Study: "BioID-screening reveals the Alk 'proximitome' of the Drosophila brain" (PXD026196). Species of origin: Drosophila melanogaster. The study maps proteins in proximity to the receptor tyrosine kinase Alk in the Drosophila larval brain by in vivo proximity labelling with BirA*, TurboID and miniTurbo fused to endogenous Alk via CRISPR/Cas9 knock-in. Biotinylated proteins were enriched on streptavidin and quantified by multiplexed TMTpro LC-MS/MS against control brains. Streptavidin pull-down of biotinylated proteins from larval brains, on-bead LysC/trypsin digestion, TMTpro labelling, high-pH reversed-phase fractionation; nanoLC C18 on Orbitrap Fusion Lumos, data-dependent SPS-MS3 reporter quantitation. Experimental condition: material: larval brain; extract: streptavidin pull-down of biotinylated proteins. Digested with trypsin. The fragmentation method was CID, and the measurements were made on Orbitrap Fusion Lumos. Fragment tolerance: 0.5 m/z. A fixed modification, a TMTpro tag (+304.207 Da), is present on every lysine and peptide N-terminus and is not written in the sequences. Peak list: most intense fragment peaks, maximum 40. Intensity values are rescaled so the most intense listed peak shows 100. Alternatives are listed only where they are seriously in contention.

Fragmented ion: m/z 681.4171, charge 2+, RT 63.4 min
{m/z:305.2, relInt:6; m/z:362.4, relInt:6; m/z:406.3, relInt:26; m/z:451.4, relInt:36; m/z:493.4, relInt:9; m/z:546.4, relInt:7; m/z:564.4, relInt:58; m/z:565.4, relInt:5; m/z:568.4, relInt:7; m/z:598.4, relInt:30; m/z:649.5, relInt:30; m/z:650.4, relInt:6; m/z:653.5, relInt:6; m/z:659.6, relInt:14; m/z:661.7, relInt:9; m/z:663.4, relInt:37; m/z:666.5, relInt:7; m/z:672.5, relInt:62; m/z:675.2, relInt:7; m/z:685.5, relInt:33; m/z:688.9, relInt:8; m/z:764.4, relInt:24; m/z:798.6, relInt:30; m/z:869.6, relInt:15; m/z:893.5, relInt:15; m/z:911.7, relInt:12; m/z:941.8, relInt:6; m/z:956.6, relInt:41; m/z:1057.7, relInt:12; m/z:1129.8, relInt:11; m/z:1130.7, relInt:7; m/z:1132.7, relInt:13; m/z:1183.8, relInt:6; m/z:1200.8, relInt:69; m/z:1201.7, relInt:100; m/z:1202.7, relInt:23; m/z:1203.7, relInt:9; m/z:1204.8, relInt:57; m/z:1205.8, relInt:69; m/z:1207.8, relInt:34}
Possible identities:
1. TSAISFK: 99%
Calculated monoisotopic mass: 1360.8211 Da
Mass error: -1.1 ppm
Explained intensity: 43%
From protein: Fatty acid-binding protein, muscle (fabp, Q8INK3)
Position in protein: 59-65
Precursor neutral mass: 1360.820 Da
Residues whose order the peaks leave open: none
Peak assignments:
{m/z:305.2, relInt:6, ann:?; m/z:362.4, relInt:6, ann:?; m/z:406.3, relInt:26, ann:b1; m/z:451.4, relInt:36, ann:y1; m/z:493.4, relInt:9, ann:b2; m/z:546.4, relInt:7, ann:b3-18; m/z:564.4, relInt:58, ann:b3; m/z:565.4, relInt:5, ann:b3 iso1; m/z:568.4, relInt:7, ann:?; m/z:598.4, relInt:30, ann:y2; m/z:649.5, relInt:30, ann:?; m/z:650.4, relInt:6, ann:?; m/z:653.5, relInt:6, ann:?; m/z:659.6, relInt:14, ann:b4-18; m/z:661.7, relInt:9, ann:?; m/z:663.4, relInt:37, ann:?; m/z:666.5, relInt:7, ann:?; m/z:672.5, relInt:62, ann:parent-18^2+; m/z:675.2, relInt:7, ann:?; m/z:685.5, relInt:33, ann:y3; m/z:688.9, relInt:8, ann:?; m/z:764.4, relInt:24, ann:b5; m/z:798.6, relInt:30, ann:y4; m/z:869.6, relInt:15, ann:y5; m/z:893.5, relInt:15, ann:b6-18; m/z:911.7, relInt:12, ann:b6; m/z:941.8, relInt:6, ann:?; m/z:956.6, relInt:41, ann:y6; m/z:1057.7, relInt:12, ann:?; m/z:1129.8, relInt:11, ann:?; m/z:1130.7, relInt:7, ann:?; m/z:1132.7, relInt:13, ann:?; m/z:1183.8, relInt:6, ann:?; m/z:1200.8, relInt:69, ann:?; m/z:1201.7, relInt:100, ann:?; m/z:1202.7, relInt:23, ann:?; m/z:1203.7, relInt:9, ann:?; m/z:1204.8, relInt:57, ann:?; m/z:1205.8, relInt:69, ann:?; m/z:1207.8, relInt:34, ann:?}